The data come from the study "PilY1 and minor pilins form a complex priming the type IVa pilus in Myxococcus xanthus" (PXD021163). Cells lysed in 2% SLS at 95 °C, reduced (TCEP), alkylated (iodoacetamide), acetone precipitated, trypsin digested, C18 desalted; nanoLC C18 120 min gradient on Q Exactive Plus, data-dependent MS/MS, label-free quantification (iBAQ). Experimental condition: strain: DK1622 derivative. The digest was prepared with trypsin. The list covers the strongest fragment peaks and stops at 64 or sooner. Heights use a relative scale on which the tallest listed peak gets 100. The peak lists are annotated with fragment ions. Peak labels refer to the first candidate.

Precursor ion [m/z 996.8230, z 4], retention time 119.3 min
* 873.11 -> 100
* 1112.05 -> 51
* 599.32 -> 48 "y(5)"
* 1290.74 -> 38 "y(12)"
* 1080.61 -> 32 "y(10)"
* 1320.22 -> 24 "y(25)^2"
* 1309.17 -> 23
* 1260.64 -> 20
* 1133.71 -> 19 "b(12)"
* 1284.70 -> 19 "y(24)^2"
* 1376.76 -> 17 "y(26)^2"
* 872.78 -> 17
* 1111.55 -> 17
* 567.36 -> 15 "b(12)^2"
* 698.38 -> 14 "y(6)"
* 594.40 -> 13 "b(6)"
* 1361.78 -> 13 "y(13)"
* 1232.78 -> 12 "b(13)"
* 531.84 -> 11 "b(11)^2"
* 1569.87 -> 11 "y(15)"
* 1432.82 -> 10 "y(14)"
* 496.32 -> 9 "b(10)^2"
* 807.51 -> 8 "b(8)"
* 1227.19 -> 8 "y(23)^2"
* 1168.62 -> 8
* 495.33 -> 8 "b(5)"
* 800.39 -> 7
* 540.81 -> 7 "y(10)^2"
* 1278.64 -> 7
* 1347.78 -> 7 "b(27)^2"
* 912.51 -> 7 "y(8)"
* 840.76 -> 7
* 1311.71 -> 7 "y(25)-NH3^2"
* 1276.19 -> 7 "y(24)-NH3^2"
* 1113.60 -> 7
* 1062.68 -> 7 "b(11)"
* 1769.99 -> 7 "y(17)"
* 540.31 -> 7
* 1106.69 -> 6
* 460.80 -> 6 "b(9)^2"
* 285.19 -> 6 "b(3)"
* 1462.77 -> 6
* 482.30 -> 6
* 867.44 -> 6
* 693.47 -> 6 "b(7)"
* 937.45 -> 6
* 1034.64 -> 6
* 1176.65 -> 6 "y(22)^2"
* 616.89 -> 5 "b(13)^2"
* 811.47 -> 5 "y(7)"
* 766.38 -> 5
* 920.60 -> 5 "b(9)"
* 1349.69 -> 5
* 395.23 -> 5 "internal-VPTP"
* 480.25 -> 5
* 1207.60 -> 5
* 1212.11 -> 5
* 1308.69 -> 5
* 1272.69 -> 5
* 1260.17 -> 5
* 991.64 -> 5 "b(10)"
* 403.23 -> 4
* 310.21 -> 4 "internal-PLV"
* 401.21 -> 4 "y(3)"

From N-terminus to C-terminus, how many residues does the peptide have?
It has 39 residues.

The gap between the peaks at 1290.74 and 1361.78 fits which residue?
It works out to 71.04, which fits alanine (A) (residue mass 71.04).

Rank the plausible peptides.
VGKPLVVNLAAAVLADTQNLQVSLHAAPLPATLVPTPER (0.99)

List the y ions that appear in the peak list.
y3, y5, y6, y7, y8, y10, y12, y13, y14, y15, y17, y22, y23, y24, y25 and y26.

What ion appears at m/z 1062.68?
The ion at m/z 1062.68 is b(11), corresponding to the first 11 residues (VGKPLVVNLAA), charge 1+.

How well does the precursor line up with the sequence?
Calculation gives m/z 996.8216, hence an error of +1.4 ppm.

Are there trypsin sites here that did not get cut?
Zero missed sites.